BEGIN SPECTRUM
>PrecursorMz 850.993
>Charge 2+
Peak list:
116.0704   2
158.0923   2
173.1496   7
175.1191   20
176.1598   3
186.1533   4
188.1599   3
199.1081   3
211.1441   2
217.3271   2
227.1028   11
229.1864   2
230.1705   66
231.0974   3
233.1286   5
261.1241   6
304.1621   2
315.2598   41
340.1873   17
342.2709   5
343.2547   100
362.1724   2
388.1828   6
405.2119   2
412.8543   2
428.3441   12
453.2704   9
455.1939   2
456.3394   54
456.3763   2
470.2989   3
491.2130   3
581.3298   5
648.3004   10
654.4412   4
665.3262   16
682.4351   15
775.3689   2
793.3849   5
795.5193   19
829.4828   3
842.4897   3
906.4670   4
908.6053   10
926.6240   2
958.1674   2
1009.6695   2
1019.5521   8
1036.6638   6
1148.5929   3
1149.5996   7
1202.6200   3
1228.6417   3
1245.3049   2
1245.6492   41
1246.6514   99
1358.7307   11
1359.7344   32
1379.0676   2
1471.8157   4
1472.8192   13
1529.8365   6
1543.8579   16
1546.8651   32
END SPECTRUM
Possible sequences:
1. [+229.1629]-LLPELLQPYTER - 99%
Mods: a TMT 6/10/11-plex tag on the N-terminus
Elemental formula: C76[13C]4H130N17[15N]O22
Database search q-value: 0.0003
Observed mass: 1699.971 Da
Residues the ladder does not order: P8-Y9
Fragment annotation:
158.0923 y1-NH3
175.1191 y1
199.1081 internal PE-CO
211.1441 internal LP
227.1028 internal PE
230.1705 intact tag
231.0974 internal TE
233.1286 internal PY-CO
261.1241 internal PY
304.1621 y2
315.2598 a1
340.1873 internal LPE
343.2547 b1
362.1724 internal PYT
388.1828 y3-NH3
405.2119 y3
428.3441 a2
453.2704 internal LPEL
456.3394 b2
491.2130 internal PYTE
581.3298 internal PELLQ
648.3004 y5-NH3
654.4412 a4
665.3262 y5
682.4351 b4
775.3689 y6-H2O
793.3849 y6
795.5193 b5
906.4670 y7
908.6053 b6
1019.5521 y8
1036.6638 b7
1148.5929 y9
1245.6492 y10
1358.7307 y11

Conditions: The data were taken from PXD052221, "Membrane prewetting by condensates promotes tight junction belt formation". Biological source: Canis lupus familiaris. Conditions of this sample: strain: MDCK-II. The digest was prepared with trypsin. The instrument was Orbitrap Fusion Lumos.